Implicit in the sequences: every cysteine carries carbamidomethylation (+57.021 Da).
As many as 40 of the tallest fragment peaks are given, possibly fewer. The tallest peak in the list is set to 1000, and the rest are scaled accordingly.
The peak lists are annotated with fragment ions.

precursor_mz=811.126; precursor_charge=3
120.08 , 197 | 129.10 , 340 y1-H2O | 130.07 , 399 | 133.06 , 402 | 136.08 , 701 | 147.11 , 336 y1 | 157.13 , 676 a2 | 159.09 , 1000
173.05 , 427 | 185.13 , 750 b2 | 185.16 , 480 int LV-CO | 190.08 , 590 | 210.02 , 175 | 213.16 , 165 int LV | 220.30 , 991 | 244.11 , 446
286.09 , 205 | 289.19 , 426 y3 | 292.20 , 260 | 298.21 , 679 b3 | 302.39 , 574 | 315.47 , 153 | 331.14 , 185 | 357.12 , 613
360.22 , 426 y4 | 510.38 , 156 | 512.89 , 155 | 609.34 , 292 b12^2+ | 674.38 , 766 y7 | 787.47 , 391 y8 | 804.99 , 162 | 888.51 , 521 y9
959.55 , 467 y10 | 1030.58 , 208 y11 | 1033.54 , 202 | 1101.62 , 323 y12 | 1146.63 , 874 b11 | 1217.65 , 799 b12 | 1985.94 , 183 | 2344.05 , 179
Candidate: AILVIAEHNNAALAAATLNTVAAAK
Confidence: secure, 99%
Other possibilities: none found
PTMs: none
Formula: C107H183N31O33
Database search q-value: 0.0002
Precursor neutral mass: 2430.356 Da
Order not shown by the fragments: A1-I2, V4-A11, N19-V21

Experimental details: Cleaved with trypsin. Data acquired on Orbitrap Fusion. Fragment m/z values are singly charged equivalents where a charge could be assigned, and as recorded otherwise.